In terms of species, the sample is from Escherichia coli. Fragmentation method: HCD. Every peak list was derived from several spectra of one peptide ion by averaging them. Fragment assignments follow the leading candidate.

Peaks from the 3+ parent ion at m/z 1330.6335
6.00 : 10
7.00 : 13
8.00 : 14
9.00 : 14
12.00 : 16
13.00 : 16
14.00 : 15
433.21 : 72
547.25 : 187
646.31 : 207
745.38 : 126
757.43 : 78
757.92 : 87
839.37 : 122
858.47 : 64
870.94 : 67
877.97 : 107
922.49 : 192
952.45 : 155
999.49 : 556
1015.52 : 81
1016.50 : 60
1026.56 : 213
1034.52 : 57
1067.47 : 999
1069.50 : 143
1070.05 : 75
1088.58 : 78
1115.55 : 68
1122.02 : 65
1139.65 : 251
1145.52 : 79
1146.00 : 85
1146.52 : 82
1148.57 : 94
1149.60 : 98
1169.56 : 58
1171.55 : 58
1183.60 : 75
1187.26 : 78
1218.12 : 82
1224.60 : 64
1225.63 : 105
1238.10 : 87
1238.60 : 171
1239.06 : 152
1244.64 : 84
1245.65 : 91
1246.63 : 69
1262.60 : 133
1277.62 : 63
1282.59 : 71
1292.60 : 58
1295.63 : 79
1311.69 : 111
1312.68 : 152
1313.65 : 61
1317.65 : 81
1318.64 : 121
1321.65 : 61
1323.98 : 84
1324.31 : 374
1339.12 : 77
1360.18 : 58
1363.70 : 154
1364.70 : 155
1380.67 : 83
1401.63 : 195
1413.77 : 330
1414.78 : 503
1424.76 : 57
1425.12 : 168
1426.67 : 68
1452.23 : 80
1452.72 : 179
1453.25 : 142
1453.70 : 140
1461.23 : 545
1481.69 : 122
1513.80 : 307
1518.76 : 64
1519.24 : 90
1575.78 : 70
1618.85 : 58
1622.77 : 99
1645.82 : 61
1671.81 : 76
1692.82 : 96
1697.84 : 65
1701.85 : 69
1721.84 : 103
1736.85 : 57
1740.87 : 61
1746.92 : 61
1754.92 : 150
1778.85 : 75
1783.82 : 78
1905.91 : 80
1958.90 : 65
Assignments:
433.21,y4
547.25,y5 +N
646.31,y6 +V
745.38,y7 +V
858.47,y8 +L
1026.56,y10 +PA
1139.65,y11 +L
1311.69,y13 +GD
1424.76,y14 +L
1618.85,y16 +GH
1746.92,y18 +GA
1015.52,y21 2+ +GPE
1148.57,y23 2+ +HE
1701.85,y34 2+
839.37,b10
952.45,b11 +L
1067.47,b12 +D
1453.70,y29-NH3 2+
1692.82,y34-H2O 2+
1146.52,b13-H2O
1312.68,y13 13C
Best match: ASAAESAGGHLDPQ[+0.9840]N[+0.9840]TGKHEGPEGAGHLGDLPALVVNNDGK
Posterior probability: 0.90
Runners-up: n/a
PTMs: deamidation on Q14 and deamidation on N15
Molecular formula: C167H261N51O63
Intensity explained: 28%
Cleavages seen: 17 of 40
Protein: Superoxide dismutase [Cu-Zn] (sodC, P0AGD1)
Protein positions: 83-123
Protein's organism: Escherichia coli
Order not shown by the fragments: A1-A7, G8-H10, P13-K18, H19-E20, G21-E23, G24-A25, G26-H27, G29-D30, P32-A33, N38-K41